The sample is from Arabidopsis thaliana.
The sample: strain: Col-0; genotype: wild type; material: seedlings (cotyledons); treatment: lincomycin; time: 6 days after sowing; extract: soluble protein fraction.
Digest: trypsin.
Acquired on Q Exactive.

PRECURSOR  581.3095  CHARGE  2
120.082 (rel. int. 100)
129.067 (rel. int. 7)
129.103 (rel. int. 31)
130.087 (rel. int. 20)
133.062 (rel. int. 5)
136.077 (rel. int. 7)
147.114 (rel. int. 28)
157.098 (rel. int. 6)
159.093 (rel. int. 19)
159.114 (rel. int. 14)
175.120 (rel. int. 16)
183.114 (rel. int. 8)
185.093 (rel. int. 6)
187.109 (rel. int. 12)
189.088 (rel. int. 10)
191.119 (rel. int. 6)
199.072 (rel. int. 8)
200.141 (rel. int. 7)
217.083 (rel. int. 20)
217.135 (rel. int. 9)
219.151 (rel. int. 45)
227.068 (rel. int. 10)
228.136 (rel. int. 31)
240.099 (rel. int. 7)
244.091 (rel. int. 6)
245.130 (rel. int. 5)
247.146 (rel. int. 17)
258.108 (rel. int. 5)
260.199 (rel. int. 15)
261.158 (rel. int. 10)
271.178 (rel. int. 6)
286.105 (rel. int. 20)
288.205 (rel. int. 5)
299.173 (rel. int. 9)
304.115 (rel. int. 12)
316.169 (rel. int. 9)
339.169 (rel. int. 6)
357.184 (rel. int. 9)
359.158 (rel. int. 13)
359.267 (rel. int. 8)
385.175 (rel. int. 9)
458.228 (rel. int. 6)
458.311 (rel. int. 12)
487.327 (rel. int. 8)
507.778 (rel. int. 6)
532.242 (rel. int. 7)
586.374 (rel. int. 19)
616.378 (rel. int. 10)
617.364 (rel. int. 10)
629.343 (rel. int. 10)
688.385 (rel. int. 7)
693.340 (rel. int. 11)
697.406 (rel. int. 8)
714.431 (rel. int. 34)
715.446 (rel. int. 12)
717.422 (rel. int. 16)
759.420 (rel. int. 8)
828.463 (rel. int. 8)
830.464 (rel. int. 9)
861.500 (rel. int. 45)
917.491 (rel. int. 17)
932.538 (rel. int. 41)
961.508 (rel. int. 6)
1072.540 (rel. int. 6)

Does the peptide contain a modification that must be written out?
No reportable modification.

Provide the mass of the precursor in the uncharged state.
1160.604 Da, from (m/z − 1.00728) × 2.

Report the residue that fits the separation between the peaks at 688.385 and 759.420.
Taking the difference yields 71.035, in agreement with alanine (A), residue mass 71.037.

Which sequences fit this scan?
- FPSAAAAWVNK	99%

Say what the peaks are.
120.082  imm F
129.103  y1-H2O
130.087  y1-NH3
147.114  y1
159.093  imm W
217.135  a2
245.130  b2
261.158  y2
507.778  y10^2+
688.385  y6
759.420  y7
830.464  y8
917.491  y9

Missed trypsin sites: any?
No missed sites.

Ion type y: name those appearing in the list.
y1, y2, y6, y7, y8, y9 and y10.

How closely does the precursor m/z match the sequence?
Using the theoretical m/z of 581.3062, one obtains an error of +5.7 ppm.